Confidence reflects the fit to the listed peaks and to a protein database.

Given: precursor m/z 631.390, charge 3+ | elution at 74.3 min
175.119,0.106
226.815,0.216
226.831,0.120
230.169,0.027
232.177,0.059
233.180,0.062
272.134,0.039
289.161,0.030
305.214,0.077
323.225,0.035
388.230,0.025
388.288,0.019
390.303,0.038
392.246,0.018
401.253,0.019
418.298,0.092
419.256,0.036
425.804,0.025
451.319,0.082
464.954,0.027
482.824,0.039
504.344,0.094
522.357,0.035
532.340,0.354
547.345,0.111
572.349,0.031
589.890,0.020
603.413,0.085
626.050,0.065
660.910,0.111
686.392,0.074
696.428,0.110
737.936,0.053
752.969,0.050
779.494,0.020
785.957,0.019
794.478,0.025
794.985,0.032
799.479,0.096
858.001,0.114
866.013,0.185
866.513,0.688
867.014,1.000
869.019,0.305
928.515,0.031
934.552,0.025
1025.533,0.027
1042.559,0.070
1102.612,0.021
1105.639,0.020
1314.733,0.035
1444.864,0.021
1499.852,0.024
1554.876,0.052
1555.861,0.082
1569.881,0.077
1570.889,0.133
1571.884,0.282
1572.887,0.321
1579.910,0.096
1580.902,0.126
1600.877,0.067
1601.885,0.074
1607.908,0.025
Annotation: 175.119: y1; 289.161: y2; 388.230: y3; 572.349: y5; 686.392: y6; 799.479: y7; 928.515: y8; 1042.559: y9; 737.936: y10^2; 418.298: b1; 425.804: b2^2; 482.824: b3^2; 547.345: b4^2; 660.910: b6^2; 696.428: b7^2; 752.969: b8^2; 272.134: y2-17; 1025.533: y9-17; 390.303: a1; 305.214: intact tag
Call: (+304.21)-LK(+304.21)NELNALVNR (0.99)
Calculated monoisotopic mass: 1891.1500 Da | Bonds covered: 10 of 10 | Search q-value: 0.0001 | Measured neutral mass: 1891.148 Da

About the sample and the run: The digest was prepared with trypsin. What were the spectra measured on? Orbitrap Fusion Lumos.